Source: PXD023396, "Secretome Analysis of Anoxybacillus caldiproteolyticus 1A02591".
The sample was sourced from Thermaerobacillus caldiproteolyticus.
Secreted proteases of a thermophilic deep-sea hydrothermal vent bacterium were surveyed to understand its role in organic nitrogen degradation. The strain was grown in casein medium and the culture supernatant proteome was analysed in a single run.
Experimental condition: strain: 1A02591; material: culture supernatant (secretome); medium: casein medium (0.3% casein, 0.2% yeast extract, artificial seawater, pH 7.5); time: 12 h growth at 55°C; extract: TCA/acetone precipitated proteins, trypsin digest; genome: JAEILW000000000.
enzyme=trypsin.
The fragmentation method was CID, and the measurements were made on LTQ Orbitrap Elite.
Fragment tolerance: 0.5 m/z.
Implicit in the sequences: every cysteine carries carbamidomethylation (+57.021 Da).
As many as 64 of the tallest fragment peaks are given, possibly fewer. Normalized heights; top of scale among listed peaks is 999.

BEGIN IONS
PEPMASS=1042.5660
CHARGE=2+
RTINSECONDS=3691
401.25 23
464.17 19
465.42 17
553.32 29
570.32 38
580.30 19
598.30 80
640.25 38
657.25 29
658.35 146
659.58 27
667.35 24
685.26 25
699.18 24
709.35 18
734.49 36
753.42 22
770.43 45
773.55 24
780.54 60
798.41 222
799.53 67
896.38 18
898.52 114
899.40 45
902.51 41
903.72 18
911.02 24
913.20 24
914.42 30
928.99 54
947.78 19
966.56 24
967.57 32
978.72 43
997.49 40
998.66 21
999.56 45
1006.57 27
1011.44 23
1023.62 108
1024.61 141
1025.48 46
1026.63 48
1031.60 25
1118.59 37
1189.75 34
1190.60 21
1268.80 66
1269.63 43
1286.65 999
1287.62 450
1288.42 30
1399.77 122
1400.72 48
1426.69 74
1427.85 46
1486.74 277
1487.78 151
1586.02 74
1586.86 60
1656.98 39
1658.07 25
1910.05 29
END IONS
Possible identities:
1. KVAEAVSLPASEEDKEILR: 0.99
Mods: none
Molecular formula: C90H154N24O32
Monoisotopic mass: 2083.1161 Da
Matched intensity: 70%
Backbone bonds with an ion: 13 of 18
Protein match: Peptide deformylase (def, A0A7V9Z562)
Neutral mass: 2083.117 Da
Assignments: y3 401.25 | a6 570.32 | b6-H2O 580.30 | b6 598.30 | y5 658.35 | b7-H2O 667.35 | b7 685.26 | a8 770.43 | y6 773.55 | b8-H2O 780.54 | b8 798.41 | b8 iso1 799.53 | y7 902.51 | y17 2+ 928.99 | b10 966.56 | y18 2+ 978.72 | y8 1031.60 | y9 1118.59 | y11 1286.65 | y11 iso1 1287.62 | y12 1399.77 | y12 iso1 1400.72 | b14 1426.69 | b14 iso1 1427.85 | y13 1486.74 | y13 iso1 1487.78 | y15 1656.98 | y15 iso1 1658.07 | b18 1910.05